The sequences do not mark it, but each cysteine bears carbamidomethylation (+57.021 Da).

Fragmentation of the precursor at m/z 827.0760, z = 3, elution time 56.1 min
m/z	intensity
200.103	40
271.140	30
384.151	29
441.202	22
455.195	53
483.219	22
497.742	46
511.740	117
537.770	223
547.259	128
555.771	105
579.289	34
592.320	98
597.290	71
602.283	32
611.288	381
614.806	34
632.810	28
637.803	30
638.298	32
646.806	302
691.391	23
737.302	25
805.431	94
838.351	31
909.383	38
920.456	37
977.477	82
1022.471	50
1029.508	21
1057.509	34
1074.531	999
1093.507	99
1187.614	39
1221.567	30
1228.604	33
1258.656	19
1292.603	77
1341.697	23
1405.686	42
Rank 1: SVEM(+15.99)HHTALAQAIPGDNVGFNVR - 99%
PTMs: oxidation on M4; Elemental formula: C106H167N33O34S; Precursor error: -0.5 ppm; Explained intensity: 91%; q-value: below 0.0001; Source protein: Elongation factor 1-alpha (EHI_052400, C4MAC9); Species: Entamoeba histolytica; Residues whose order the peaks leave open: S1-H6, G19-R23
Fragment ions: 592.320 is y(5); 691.391 is y(6); 805.431 is y(7); 920.456 is y(8); 977.477 is y(9); 1074.531 is y(10); 537.770 is y(10)^2; 1187.614 is y(11); 1258.656 is y(12); 737.302 is b(6); 838.351 is b(7); 909.383 is b(8); 455.195 is b(8)^2; 1022.471 is b(9); 511.740 is b(9)^2; 1093.507 is b(10); 547.259 is b(10)^2; 1221.567 is b(11); 611.288 is b(11)^2; 1292.603 is b(12); 646.806 is b(12)^2; 1405.686 is b(13); 1057.509 is y(10)-17; 1029.508 is b(10)-64; 602.283 is b(11)-18^2; 1228.604 is b(12)-64; 637.803 is b(12)-18^2; 638.298 is b(12)-17^2; 1341.697 is b(13)-64; 200.103 is int AQ; 271.140 is int AQA; 384.151 is int PGDN; 483.219 is int PGDNV

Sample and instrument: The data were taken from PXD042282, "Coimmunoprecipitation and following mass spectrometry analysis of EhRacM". This sample is of Entamoeba histolytica HM-1:IMSS origin. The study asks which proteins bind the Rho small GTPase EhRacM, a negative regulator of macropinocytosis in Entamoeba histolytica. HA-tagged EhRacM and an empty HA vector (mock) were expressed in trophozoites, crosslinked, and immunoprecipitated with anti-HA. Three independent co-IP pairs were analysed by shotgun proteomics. Sample details: strain: HM-1:IMSS; material: trophozoites; genotype: empty vector (pEhEx-HA mock); treatment: DSP crosslinking; medium: BIS medium; extract: anti-HA co-immunoprecipitation eluate. The protease used was trypsin. Instrument: Orbitrap Fusion Lumos.